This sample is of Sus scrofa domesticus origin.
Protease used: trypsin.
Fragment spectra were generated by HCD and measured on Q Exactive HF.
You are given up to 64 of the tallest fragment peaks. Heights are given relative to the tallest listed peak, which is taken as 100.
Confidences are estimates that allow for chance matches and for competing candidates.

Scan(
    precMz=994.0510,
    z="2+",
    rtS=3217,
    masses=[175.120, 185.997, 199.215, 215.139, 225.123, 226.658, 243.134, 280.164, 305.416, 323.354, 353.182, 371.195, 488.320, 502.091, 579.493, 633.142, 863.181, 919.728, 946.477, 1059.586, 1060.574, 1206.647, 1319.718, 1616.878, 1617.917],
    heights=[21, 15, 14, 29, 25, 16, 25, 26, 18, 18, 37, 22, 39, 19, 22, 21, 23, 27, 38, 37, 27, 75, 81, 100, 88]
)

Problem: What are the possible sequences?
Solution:
* ELQPSIIFIDEVDSLLR: 90%

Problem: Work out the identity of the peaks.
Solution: y14 1616.878; y11 1319.718; y10 1206.647; y4 488.320; y8 946.477; b3-H2O 353.182; y9 1059.586; a2 215.139; b2-H2O 225.123; b2 243.134; b3 371.195; y1 175.120

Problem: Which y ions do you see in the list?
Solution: y1, y4, y8, y9, y10, y11 and y14.

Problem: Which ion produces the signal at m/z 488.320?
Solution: The m/z 488.320 peak is y4, meaning the last 4 residues (SLLR), charge 1+.